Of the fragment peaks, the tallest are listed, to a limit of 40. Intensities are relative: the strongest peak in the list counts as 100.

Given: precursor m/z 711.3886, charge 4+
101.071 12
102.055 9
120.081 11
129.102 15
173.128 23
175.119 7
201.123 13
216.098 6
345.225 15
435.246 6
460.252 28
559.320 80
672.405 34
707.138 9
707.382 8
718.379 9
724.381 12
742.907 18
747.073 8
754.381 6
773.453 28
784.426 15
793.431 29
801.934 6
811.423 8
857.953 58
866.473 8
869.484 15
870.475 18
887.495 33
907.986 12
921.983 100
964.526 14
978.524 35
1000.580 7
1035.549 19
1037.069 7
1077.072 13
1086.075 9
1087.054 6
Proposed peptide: TVTIRSEEVREALTEQLNTIVDAVR (prob. 99%)
Calculated mass: 2841.5196 Da; Explained intensity: 86%; Backbone bonds with an ion: 12 of 24; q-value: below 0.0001; Source protein: Cell shape-determining protein MreB (mreB, B2UP08); Location: 244-268
Assigned peaks: 921.983 (b16^2); 559.320 (y5); 857.953 (b15^2); 978.524 (b17^2); 672.405 (y6); 887.495 (y8); 793.431 (b14^2); 773.453 (y7); 460.252 (y4); 173.128 (a2); 1035.549 (b18^2); 742.907 (b13^2); 870.475 (y8-17); 345.225 (y3); 869.484 (y8-18); 784.426 (b14-18^2); 201.123 (b2); 1077.072 (b19-18^2); 724.381 (b19^3); 101.071 (immonium Q); 1086.075 (b19^2); 102.055 (immonium E); 707.138 (precursor-17^4); 707.382 (precursor-17^4 13C); 1000.580 (y9); 175.119 (y1); 435.246 (y8-18^2); 216.098 (int(NT))

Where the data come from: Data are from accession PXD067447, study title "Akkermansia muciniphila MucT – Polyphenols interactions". The biological source of the sample is Akkermansia muciniphila ATCC BAA-835. Sample conditions: strain: MucT (ATCC BAA-835); material: cells; medium: basal medium; treatment: vehicle control; time: 21 h. Proteolysis: trypsin. Spectra were acquired by HCD fragmentation; the instrument was Orbitrap Exploris 480.